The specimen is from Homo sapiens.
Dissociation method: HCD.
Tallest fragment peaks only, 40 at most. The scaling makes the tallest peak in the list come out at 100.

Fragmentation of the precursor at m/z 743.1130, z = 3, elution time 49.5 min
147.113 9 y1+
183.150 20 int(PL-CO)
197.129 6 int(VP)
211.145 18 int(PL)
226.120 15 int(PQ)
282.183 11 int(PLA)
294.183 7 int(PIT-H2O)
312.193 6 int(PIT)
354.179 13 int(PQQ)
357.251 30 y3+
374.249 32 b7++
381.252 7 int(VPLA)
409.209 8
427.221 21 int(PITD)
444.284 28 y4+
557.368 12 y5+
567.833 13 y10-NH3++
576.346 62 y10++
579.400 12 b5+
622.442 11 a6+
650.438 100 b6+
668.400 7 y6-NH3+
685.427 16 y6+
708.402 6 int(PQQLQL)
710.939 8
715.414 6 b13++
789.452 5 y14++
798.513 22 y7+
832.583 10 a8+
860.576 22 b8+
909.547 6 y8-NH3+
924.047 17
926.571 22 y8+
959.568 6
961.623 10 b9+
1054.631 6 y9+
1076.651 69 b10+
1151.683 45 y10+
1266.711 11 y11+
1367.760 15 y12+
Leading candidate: LRVPLAPITDPQQLQLSPLK
Estimated confidence: high
Matched intensity: 95% | Source protein: Ribonucleoside-diphosphate reductase subunit M2 (RRM2, P31350) | Taxon: Homo sapiens | Residues whose order the peaks leave open: L1-L5, P18-L19